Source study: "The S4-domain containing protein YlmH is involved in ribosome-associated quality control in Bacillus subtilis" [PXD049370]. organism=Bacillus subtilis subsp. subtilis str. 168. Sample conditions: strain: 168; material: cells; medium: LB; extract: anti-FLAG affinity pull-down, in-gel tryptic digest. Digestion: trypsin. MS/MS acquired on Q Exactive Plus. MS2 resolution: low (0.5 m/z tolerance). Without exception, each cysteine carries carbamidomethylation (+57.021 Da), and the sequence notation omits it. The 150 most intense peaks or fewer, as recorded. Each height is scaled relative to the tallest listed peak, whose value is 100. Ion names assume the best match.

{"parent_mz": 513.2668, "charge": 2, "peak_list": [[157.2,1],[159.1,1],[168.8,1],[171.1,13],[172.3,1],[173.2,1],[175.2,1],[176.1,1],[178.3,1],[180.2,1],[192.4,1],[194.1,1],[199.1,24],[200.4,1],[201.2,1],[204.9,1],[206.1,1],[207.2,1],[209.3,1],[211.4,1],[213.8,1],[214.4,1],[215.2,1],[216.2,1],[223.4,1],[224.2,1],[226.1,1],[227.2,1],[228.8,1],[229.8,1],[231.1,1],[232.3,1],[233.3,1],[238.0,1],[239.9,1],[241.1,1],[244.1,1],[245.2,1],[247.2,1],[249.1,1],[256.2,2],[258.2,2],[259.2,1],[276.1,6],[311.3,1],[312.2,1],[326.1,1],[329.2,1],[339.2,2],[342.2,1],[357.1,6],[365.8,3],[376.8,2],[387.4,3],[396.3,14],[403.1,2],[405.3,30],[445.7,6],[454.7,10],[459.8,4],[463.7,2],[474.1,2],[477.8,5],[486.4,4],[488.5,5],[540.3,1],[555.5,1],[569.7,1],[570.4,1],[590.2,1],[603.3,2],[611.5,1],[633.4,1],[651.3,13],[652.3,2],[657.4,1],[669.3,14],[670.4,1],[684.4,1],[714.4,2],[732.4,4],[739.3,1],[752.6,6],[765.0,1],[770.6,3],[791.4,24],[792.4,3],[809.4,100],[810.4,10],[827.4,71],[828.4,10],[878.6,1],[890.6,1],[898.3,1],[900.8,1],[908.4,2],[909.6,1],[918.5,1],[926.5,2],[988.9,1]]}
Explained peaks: 809.4 y7-18, 827.4 y7, 405.3 y3, 199.1 b2, 669.3 y5, 651.3 y5-18, 171.1 a2, 828.4 y7 isotope, 810.4 y7-18 isotope, 454.7 y8-18^2+, 357.1 b4, 276.1 y2, 732.4 b7-18, 770.6 y6, 387.4 y3-18, 908.4 y8-18, 256.2 b3, 463.7 y8^2+, 652.3 y5-18 isotope, 909.6 y8-18 isotope, 670.4 y5 isotope
Candidate: VVGTYTETR (confidence 0.99)
PTMs: none
Chemical formula: C44H72N12O16
Monoisotopic mass: 1024.5189 Da
Error: +0.1 ppm
Share of listed intensity explained: 75%
Source protein: Ribonuclease R (rnr, O32231)